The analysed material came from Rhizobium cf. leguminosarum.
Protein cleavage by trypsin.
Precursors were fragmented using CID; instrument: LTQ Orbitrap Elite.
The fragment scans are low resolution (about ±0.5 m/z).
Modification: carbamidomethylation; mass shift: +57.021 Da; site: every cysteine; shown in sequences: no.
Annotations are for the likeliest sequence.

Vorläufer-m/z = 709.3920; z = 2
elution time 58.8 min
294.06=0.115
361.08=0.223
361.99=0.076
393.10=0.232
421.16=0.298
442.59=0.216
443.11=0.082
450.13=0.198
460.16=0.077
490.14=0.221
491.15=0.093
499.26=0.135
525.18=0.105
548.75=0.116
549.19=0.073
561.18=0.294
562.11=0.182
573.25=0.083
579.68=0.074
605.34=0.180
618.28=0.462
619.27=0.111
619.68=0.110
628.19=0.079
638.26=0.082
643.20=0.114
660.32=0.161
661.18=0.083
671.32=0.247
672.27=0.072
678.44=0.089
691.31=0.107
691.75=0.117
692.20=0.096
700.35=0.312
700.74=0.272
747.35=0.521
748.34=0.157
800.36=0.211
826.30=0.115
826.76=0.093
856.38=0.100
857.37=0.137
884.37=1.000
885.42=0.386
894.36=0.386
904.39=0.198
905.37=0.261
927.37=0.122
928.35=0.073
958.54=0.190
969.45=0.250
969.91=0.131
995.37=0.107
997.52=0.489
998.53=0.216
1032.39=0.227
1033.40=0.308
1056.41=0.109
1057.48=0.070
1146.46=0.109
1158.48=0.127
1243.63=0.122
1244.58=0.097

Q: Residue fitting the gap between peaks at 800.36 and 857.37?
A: A gap of 57.01 fits glycine (G), residue mass 57.02.

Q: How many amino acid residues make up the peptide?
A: A total of 13 residues.

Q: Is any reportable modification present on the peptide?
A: Reportable modification: yes; cyclisation to pyroglutamate on the N-terminus.

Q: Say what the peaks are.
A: 294.06 [a3], 393.10 [a4], 421.16 [b4], 460.16 [y4], 499.26 [y9++], 548.75 [y10++], 561.18 [y5], 605.34 [y11++], 618.28 [y6], 619.27 [y6 isotope], 671.32 [b6], 672.27 [b6 isotope], 700.35 [prec-H2O++], 747.35 [y7], 748.34 [y7 isotope], 800.36 [b7], 857.37 [b8], 884.37 [y8], 885.42 [y8 isotope], 958.54 [b9], 997.52 [y9], 998.53 [y9 isotope], 1243.63 [b12], 1244.58 [b12 isotope]

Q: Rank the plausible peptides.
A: (-17.03)-QPLVLHEGTSVVR (very strong)

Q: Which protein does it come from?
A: HlyC/CorC family transporter (ELI19_13530, A0ABD7PSK0, Rhizobium leguminosarum), residues 297 to 309; the same sequence is also encoded elsewhere (other genes: 17).

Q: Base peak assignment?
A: The peak at m/z 884.37 belongs to y8, i.e. the last 8 residues (HEGTSVVR), charge 1+.

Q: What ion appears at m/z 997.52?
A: At m/z 997.52 the ion is y9, which denotes the last 9 residues (LHEGTSVVR), charge 1+.

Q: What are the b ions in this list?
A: b4, b6, b7, b8, b9 and b12.